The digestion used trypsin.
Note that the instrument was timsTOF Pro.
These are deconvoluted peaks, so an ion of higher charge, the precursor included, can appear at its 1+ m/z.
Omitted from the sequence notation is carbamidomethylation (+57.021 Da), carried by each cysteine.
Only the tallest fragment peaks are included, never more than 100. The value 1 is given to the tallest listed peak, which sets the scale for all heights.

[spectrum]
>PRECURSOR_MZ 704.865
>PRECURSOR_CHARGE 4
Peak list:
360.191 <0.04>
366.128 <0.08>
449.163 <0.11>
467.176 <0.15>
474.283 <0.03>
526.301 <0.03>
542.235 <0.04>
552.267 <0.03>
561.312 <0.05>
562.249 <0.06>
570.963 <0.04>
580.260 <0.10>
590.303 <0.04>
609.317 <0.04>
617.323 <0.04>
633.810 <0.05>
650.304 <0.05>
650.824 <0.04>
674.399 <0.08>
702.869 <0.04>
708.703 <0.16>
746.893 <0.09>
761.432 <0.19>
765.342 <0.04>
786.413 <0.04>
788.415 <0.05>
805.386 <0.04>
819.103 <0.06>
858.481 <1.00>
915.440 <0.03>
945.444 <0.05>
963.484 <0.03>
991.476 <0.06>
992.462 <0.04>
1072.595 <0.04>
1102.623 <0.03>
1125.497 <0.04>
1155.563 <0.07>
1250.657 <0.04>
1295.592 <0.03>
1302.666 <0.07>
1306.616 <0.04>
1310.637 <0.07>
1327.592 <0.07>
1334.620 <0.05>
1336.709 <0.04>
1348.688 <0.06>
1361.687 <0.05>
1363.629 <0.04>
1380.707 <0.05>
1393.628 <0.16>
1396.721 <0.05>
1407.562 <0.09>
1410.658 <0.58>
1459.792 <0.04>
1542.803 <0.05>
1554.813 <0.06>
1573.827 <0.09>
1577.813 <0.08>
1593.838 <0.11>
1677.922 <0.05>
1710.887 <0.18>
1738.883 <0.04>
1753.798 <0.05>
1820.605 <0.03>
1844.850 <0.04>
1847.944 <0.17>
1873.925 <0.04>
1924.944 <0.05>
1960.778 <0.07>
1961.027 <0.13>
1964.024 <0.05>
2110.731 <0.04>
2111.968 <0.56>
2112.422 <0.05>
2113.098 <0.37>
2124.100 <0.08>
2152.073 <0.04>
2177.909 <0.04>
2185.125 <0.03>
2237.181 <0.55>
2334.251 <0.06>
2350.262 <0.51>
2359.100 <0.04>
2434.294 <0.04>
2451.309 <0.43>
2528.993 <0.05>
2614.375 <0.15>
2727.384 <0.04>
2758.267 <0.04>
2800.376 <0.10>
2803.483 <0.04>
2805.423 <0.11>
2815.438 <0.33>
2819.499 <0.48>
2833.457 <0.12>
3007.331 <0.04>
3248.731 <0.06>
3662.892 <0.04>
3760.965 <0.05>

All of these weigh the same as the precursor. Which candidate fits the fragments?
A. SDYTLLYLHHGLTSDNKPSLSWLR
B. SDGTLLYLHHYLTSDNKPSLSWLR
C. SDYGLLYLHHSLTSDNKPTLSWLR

Answer: A (SDYTLLYLHHGLTSDNKPSLSWLR). b and y ions matched in the spectrum: 21 for A, 8 for B and 6 for C.

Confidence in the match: 0.99
Peak annotations:
| m/z | ion |
|---|---|
| 366.13 | b3 |
| 449.16 | b4-H2O |
| 467.18 | b4 |
| 474.28 | y3 |
| 552.27 | a5 |
| 561.31 | y4 |
| 562.25 | b5-H2O |
| 570.96 | y15+++ |
| 580.26 | b5 |
| 650.82 | b11++ |
| 674.40 | y5 |
| 708.70 | y18+++ |
| 761.43 | y6 |
| 858.48 | y7 |
| 1302.67 | y11 |
| 1573.83 | y14 |
| 1710.89 | y15 |
| 1847.94 | y16 |
| 1961.03 | y17 |
| 2124.10 | y18 |
| 2237.18 | y19 |
| 2350.26 | y20 |
| 2434.29 | y21-NH3 |
| 2451.31 | y21 |
| 2614.38 | y22 |